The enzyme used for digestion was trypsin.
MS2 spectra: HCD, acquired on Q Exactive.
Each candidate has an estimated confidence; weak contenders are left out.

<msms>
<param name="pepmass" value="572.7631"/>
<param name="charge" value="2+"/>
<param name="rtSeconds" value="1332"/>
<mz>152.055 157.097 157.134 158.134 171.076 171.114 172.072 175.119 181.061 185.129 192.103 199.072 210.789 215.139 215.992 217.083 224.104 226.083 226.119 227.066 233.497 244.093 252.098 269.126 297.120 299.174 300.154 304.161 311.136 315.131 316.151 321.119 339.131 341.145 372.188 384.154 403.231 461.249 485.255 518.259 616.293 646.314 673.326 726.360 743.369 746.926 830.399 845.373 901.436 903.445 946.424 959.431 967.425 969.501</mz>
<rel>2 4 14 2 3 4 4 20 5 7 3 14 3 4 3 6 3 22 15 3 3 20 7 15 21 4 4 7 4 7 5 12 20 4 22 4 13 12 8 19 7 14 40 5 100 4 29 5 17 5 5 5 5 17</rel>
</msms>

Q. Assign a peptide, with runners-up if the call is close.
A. ENASPQDVER
How sure: 99%

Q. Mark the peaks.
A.
y(6)+ 743.369
y(7)+ 830.399
y(6)++ 372.188
b(2)-H2O+ 226.083
b(3)-H2O+ 297.120
y(1)+ 175.119
b(2)+ 244.093
y(4)+ 518.259
y(8)+ 901.436
internal PQ 226.119
y(5)+ 646.314
y(3)+ 403.231
y(2)+ 304.161
b(3)+ 315.131
internal PQD 341.145
b(4)-H2O+ 384.154
b(2)-NH3+ 227.066